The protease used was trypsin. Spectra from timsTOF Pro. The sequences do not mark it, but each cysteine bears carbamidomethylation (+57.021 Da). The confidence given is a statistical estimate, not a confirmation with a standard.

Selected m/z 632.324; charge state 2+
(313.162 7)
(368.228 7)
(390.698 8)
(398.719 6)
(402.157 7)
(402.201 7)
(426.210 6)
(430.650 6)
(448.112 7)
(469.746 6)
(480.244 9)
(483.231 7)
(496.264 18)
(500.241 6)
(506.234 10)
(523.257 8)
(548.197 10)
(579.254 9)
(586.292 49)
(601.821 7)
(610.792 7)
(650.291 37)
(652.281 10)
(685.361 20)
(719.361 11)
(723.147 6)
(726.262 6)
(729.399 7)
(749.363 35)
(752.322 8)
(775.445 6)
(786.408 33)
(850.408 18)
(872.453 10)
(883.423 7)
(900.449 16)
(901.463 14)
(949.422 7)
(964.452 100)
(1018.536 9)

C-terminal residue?
Arginine, symbol R.

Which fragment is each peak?
579.25: y4, 650.29: y5 +A, 749.36: y6 +V, 850.41: y7 +T, 964.45: y8 +N, 586.29: y5-CH4SO, 685.36: y6-CH4SO, 786.41: y7-CH4SO, 900.45: y8-CH4SO, 523.26: y9-H2O++, 402.20: internal SVNT

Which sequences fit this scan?
* LSVNTVAM(ox)EQR - confident, 99%

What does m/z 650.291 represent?
The peak at m/z 650.291 is assigned to y5, which represents the last 5 residues (AMEQR), charge 1+.

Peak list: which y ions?
y4, y5, y6, y7 and y8.

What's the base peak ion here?
m/z 964.452 is labelled y8, which refers to the last 8 residues (NTVAMEQR), charge 1+.

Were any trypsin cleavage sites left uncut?
It has none.